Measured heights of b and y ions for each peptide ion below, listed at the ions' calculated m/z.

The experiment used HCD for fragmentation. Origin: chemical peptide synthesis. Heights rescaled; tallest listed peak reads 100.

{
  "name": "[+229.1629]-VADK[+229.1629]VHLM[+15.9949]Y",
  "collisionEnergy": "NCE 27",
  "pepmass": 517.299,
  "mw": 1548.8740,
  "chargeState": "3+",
  "peaks": [[182.08, 2, "y1"], [329.12, 20, "y2"], [436.78, 7, "b4^2"], [442.20, 7, "y3"], [486.32, 53, "b5^2"], [515.30, 6, "b3"], [518.30, 4, "y6^2"], [554.85, 100, "b6^2"], [579.26, 6, "y4"], [611.39, 35, "b7^2"], [684.91, 2, "b8^2"]]
}

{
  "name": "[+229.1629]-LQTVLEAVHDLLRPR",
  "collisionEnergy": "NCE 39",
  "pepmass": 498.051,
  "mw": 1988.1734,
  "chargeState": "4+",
  "peaks": [[175.12, 7, "y1"], [272.17, 18, "y2"], [302.85, 6, "y7^3"], [327.72, 16, "y5^2"], [335.87, 1, "y8^3"], [343.25, 28, "b1"], [359.55, 2, "y9^3"], [385.24, 10, "y6^2"], [428.27, 4, "y3"], [453.77, 43, "y7^2"], [471.31, 63, "b2"], [503.30, 23, "y8^2"], [538.82, 61, "y9^2"], [541.36, 3, "y4"], [572.36, 100, "b3"], [603.34, 69, "y10^2"], [654.44, 23, "y5"], [659.88, 79, "y11^2"], [671.43, 44, "b4"], [709.42, 10, "y12^2"], [759.94, 2, "y13^2"], [769.47, 10, "y6"], [784.51, 9, "b5"], [906.53, 6, "y7"], [913.56, 3, "b6"], [984.59, 1, "b7"]]
}

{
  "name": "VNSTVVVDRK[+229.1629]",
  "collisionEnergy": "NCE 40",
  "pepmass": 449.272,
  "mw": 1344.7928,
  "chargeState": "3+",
  "peaks": [[214.12, 27, "b2"], [266.69, 100, "y2^2"], [324.21, 5, "y3^2"], [373.74, 14, "y4^2"], [376.28, 76, "y1"], [402.20, 9, "b4"], [423.27, 45, "y5^2"], [472.81, 57, "y6^2"], [523.33, 22, "y7^2"], [532.38, 7, "y2"], [566.85, 51, "y8^2"], [623.87, 34, "y9^2"], [746.47, 12, "y4"], [845.54, 16, "y5"], [944.61, 8, "y6"]]
}

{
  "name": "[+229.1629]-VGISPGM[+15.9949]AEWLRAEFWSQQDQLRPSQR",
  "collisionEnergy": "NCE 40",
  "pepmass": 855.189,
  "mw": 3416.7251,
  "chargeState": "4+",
  "peaks": [[175.12, 62, "y1"], [244.13, 4, "y4^2"], [303.18, 5, "y2"], [322.19, 5, "y5^2"], [329.24, 36, "b1"], [378.73, 4, "y6^2"], [386.26, 40, "b2"], [390.21, 6, "y3"], [442.76, 100, "y7^2"], [487.26, 76, "y4"], [499.34, 46, "b3"], [500.27, 5, "y8^2"], [564.30, 4, "y9^2"], [586.38, 69, "b4"], [628.33, 7, "y10^2"], [671.84, 10, "y11^2"], [715.70, 2, "y17^3"], [740.45, 36, "b6"], [764.88, 9, "y12^2"], [777.73, 16, "y18^3"], [807.44, 4, "b13^2"], [820.74, 3, "y19^3"], [838.42, 21, "y13^2"], [844.42, 17, "y20^3"], [871.96, 7, "b14^2"], [884.51, 12, "y7"], [887.49, 4, "b7"], [902.94, 10, "y14^2"], [938.46, 25, "y15^2"], [945.49, 6, "b15^2"], [958.52, 4, "b8"], [1010.18, 15, "b24^3"], [1011.50, 4, "y25^3"], [1016.51, 3, "y16^2"], [1030.51, 5, "y26^3"], [1038.53, 5, "b16^2"], [1087.57, 9, "b9"], [1342.68, 3, "y11"], [1368.16, 5, "y22^2"]]
}

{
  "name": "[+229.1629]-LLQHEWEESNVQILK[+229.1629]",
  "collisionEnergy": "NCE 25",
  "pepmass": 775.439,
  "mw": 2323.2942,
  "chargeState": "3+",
  "peaks": [[376.28, 57, "y1"], [425.75, 21, "b5^2"], [489.36, 79, "y2"], [518.79, 14, "b6^2"], [583.31, 36, "b7^2"], [602.44, 57, "y3"], [647.84, 43, "b8^2"], [691.35, 29, "b9^2"], [721.46, 7, "b4"], [730.50, 86, "y4"], [748.37, 71, "b10^2"], [797.91, 100, "b11^2"], [829.57, 21, "y5"], [850.50, 14, "b5"], [861.94, 71, "b12^2"], [918.48, 36, "b13^2"], [943.61, 14, "y6"], [975.02, 7, "b14^2"], [1030.65, 14, "y7"], [1288.73, 7, "y9"], [1594.81, 7, "b11"]]
}

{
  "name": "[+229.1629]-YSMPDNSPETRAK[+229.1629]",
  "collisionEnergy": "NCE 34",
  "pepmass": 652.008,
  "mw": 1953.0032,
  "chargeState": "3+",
  "peaks": [[302.21, 2, "y3^2"], [352.73, 46, "y4^2"], [376.28, 10, "y1"], [393.23, 15, "b1"], [447.31, 16, "y2"], [465.78, 10, "y6^2"], [480.27, 14, "b2"], [509.30, 5, "y7^2"], [566.32, 100, "y8^2"], [611.31, 30, "b3"], [623.83, 3, "y9^2"], [672.36, 37, "y10^2"], [704.46, 2, "y4"], [737.88, 8, "y11^2"], [754.36, 4, "b11^2"], [781.40, 25, "y12^2"], [789.87, 1, "b12^2"], [823.39, 35, "b5"], [930.56, 4, "y6"], [937.43, 6, "b6"], [1024.46, 7, "b7"], [1250.56, 4, "b9"], [1343.71, 4, "y10"]]
}